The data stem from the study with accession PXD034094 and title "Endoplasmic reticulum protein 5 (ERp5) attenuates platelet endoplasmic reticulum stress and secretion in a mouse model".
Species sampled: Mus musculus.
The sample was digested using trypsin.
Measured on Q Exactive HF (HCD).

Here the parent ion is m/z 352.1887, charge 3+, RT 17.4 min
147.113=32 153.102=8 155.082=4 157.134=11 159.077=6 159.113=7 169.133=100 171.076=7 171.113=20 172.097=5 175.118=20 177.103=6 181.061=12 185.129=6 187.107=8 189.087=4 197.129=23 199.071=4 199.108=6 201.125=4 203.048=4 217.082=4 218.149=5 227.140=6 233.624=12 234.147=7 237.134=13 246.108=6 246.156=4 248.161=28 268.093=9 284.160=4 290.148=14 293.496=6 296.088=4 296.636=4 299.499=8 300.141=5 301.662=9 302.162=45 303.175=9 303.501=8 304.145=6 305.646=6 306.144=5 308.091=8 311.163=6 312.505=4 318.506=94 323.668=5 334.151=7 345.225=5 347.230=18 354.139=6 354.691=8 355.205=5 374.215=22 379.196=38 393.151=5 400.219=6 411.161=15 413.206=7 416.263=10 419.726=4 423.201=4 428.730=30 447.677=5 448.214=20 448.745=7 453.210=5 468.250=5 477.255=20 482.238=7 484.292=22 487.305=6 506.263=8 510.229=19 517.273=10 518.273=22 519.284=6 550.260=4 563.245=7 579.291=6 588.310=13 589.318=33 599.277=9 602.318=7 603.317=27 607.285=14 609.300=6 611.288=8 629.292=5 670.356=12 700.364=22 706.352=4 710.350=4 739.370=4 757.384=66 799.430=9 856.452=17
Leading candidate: TPVSE[Carbamidomethyl]HVTK 75%; TPVSEH[Carbamidomethyl]VTK 15%
Protein match: Albumin (Alb, P07724)
Protein positions: 491-499
Observed mass: 1053.544 Da
What each peak is, assuming the first:
318.506 → y_8+++
757.384 → y_6
379.196 → y_6++
147.113 → y_1
428.730 → y_7++
248.161 → y_2
484.292 → y_4
171.113 → a_2
477.255 → y_8++
510.229 → int. VSE[Carbamidomethyl]H
347.230 → y_3
856.452 → y_7
411.161 → int. SE[Carbamidomethyl]H
607.285 → int. PVSE[Carbamidomethyl]H
670.356 → y_5
199.108 → b_2
393.151 → int. SE[Carbamidomethyl]H-H2O
468.250 → y_8-H2O++
739.370 → y_6-H2O
419.726 → y_7-H2O++
706.352 → int. PVSE[Carbamidomethyl]HV
284.160 → int. PVS
423.201 → int. E[Carbamidomethyl]HV